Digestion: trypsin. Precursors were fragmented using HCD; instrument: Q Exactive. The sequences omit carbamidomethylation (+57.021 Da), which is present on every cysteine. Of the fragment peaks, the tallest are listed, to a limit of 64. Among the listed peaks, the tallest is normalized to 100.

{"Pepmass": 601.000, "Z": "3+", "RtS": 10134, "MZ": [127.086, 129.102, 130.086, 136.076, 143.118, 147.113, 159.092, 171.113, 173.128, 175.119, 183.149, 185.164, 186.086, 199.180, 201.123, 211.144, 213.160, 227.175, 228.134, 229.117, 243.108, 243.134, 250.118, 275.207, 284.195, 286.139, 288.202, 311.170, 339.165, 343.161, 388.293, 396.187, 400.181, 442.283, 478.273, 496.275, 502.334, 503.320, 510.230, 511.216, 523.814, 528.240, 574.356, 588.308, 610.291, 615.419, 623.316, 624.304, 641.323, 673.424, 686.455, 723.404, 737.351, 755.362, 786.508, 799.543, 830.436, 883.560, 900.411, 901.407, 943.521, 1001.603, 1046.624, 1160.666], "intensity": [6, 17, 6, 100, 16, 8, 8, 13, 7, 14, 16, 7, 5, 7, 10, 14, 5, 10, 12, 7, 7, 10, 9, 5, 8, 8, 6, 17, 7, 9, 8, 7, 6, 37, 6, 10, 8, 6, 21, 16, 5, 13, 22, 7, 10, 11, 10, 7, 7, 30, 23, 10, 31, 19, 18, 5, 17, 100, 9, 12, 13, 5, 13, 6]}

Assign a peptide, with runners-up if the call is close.
1. QGGLGDINYPLVADLKK (prob. 0.99)

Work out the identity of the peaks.
129.10 is y(1)-H2O, 130.09 is y(1)-NH3, 136.08 is immonium Y, 143.12 is internal-GL-CO, 147.11 is y(1), 171.11 is internal-GL, 183.15 is internal-PL-CO, 185.16 is internal-LV-CO, 186.09 is b(2), 201.12 is internal-DI-CO, 211.14 is internal-PL, 213.16 is internal-LV, 228.13 is internal-IN, 229.12 is internal-DI, 243.11 is b(3), 275.21 is y(2), 284.20 is internal-LVA, 286.14 is internal-LGD, 339.17 is b(4)-NH3, 343.16 is internal-DIN, 388.29 is y(3), 396.19 is b(5)-NH3, 400.18 is internal-GDIN, 442.28 is y(8)++, 496.28 is internal-PLVAD, 503.32 is y(4), 510.23 is b(6)-H2O, 511.22 is b(6)-NH3, 523.81 is y(9)++, 528.24 is b(6), 574.36 is y(5), 623.32 is b(7)-H2O, 624.30 is b(7)-NH3, 641.32 is b(7), 673.42 is y(6), 723.40 is y(13)++, 737.35 is b(8)-H2O, 755.36 is b(8), 786.51 is y(7), 883.56 is y(8), 900.41 is b(9)-H2O, 901.41 is b(9)-NH3, 1046.62 is y(9), 1160.67 is y(10)

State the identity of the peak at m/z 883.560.
You are looking at y(8) at m/z 883.560, which corresponds to the last 8 residues (PLVADLKK), charge 1+.